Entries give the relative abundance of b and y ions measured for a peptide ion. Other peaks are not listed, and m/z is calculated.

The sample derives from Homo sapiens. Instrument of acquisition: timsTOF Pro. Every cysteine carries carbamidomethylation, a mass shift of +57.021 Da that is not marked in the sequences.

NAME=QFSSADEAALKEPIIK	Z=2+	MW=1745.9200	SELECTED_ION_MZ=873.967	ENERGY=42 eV
Product m/z      height         ion
    260.197        1.00          y2
    276.134        0.53          b2
    363.166        0.53          b3
    373.281        0.37          y3
    450.198        0.50          b4
    470.334        0.99          y4
    521.235        0.34          b5
    599.376        0.92          y5
    636.262        0.62          b6
    727.471        0.71          y6
    765.305        0.17          b7
    836.342        0.08          b8
    840.555        0.52          y7
    907.379        0.15          b9
    911.592        0.67          y8
    982.630        0.34          y9
   1020.463        0.34         b10
   1111.672        0.36         y10
   1148.558        0.31         b11
   1226.699        0.08         y11
   1277.601        0.21         b12
   1384.768        0.08         y13
   1471.800        0.08         y14
   1487.738        0.08         b14
END

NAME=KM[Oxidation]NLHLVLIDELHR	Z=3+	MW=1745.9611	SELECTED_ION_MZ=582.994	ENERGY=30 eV
Product m/z      height         ion
    276.138        0.03          b2
    312.178        0.07          y2
    320.665        0.19       b5^2+
    377.207        0.23       b6^2+
    425.262        0.19          y3
    426.742        1.00       b7^2+
    483.284        0.22       b8^2+
    497.788        0.18       y8^2+
    503.265        0.19          b4
    554.305        0.60          y4
    597.339        0.19      b10^2+
    622.859        0.25      y10^2+
    640.324        0.42          b5
    661.860        0.11      b11^2+
    669.331        0.56          y5
    679.401        0.18      y11^2+
    736.423        0.17      y12^2+
    753.408        0.03          b6
    782.416        0.81          y6
    809.940        0.19      y13^2+
    852.476        0.14          b7
    895.500        0.48          y7
    965.560        0.17          b8
    994.568        0.23          y8
   1107.652        0.03          y9
   1193.671        0.13         b10
END

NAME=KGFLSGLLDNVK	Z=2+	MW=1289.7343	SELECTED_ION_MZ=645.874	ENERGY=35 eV
Product m/z      height         ion
    246.181        0.41          y2
    360.224        0.36          y3
    446.276        1.00          b4
    475.251        0.53          y4
    533.308        0.25          b5
    588.335        0.25          y5
    590.330        0.41          b6
    701.419        0.65          y6
    703.414        0.78          b7
    758.441        0.41          y7
    816.498        0.27          b8
    845.473        0.53          y8
    931.525        0.21          b9
    958.557        0.37          y9
   1045.568        0.74         b10
   1105.625        0.16         y10
   1162.647        0.30         y11
END

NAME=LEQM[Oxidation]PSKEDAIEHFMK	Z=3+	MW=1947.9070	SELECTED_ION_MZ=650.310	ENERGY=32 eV
Product m/z      height         ion
    243.134        0.46          b2
    278.153        0.87          y2
    371.193        0.47          b3
    402.707        0.48       y6^2+
    425.222        0.95          y3
    438.226        0.41       y7^2+
    480.229        0.18       b8^2+
    518.228        0.50          b4
    537.742        1.00       b9^2+
    562.281        0.53          y4
    573.261        0.74      b10^2+
    615.281        0.55          b5
    624.308        0.48      y10^2+
    629.803        0.87      b11^2+
    667.824        0.53      y11^2+
    691.323        0.68          y5
    694.324        0.09      b12^2+
    702.313        0.23          b6
    716.350        0.85      y12^2+
    762.854        0.28      b13^2+
    789.868        0.48      y13^2+
    804.407        0.39          y6
    830.408        0.49          b7
    836.388        0.39      b14^2+
    853.897        0.33      y14^2+
    875.444        0.28          y7
    918.419        0.70      y15^2+
    990.471        0.09          y8
   1074.477        0.19          b9
   1119.514        0.36          y9
   1145.514        0.17         b10
   1387.641        0.34         b12
   1431.694        0.08         y12
END

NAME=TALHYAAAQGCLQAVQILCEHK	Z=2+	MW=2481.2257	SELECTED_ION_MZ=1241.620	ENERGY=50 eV
Product m/z      height         ion
    284.172        1.00          y2
    413.214        0.30          y3
    423.235        0.24          b4
    573.245        0.73          y4
    586.298        0.40          b5
    657.336        1.00          b6
    686.329        0.23          y5
    728.373        0.43          b7
    799.410        0.53          b8
    799.413        0.27          y6
    927.468        0.46          b9
    927.472        0.75          y7
   1097.577        0.53          y9
   1456.700        0.14         b14
   1555.769        0.13         y13
END

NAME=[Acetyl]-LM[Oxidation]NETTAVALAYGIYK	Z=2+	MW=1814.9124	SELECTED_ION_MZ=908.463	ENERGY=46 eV
Product m/z      height         ion
    303.137        0.69          b2
    310.176        0.65          y2
    417.180        0.32          b3
    480.282        0.37          y4
    546.223        1.00          b4
    643.345        0.43          y5
    647.271        0.28          b5
    714.382        0.16          y6
    748.318        0.28          b6
    819.355        0.06          b7
    827.466        0.36          y7
    898.503        0.25          y8
    989.461        0.32          b9
    997.572        0.62          y9
   1068.609        0.27         y10
   1102.545        0.16         b10
   1169.656        0.24         y11
   1270.704        0.14         y12
   1399.747        0.23         y13
   1513.790        0.07         y14
END